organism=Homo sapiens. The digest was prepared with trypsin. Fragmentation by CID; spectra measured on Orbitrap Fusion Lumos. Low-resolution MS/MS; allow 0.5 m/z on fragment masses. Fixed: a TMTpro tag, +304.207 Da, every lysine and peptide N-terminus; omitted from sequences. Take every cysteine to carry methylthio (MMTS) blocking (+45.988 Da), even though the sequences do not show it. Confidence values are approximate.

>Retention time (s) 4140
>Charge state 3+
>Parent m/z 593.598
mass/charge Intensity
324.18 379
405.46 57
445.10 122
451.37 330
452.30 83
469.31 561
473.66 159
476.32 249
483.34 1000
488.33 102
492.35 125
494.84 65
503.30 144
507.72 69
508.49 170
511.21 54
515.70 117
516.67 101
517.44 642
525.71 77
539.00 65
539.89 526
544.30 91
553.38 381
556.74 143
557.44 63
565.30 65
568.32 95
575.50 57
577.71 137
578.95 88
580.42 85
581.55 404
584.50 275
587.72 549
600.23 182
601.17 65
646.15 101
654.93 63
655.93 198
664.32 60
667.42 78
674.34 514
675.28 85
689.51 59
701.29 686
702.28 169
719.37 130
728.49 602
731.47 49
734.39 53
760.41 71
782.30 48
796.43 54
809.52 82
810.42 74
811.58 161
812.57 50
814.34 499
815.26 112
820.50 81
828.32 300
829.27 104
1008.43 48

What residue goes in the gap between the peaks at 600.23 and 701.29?
Between the peaks lies a gap of 101.06, matching threonine (T), for which the residue mass is 101.05.

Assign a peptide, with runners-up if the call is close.
CGYPGHLTFECR
Certainty: 0.99

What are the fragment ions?
483.34,b6^2+ or a2
701.29,y5
728.49,b10^2+
587.72,precursor-18^3+
539.89,b7^2+
674.34,b3
814.34,y6
553.38,y9^2+
324.18,y2
828.32,b5
476.32,y7^2+
600.23,y4
702.28,y5 M+1
719.37,b10-18^2+
815.26,y6 M+1
829.27,b5 M+1
544.30,y9-18^2+
675.28,b3 M+1
601.17,y4 M+1
511.21,b2
1008.43,y8

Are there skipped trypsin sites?
It has none.

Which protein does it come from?
Protein SREK1IP1 (SREK1IP1, Q8N9Q2), residues 18 to 29.

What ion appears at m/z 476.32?
mz=476.32; ion=y7^2+; description=the last 7 residues (HLTFECR), charge 2+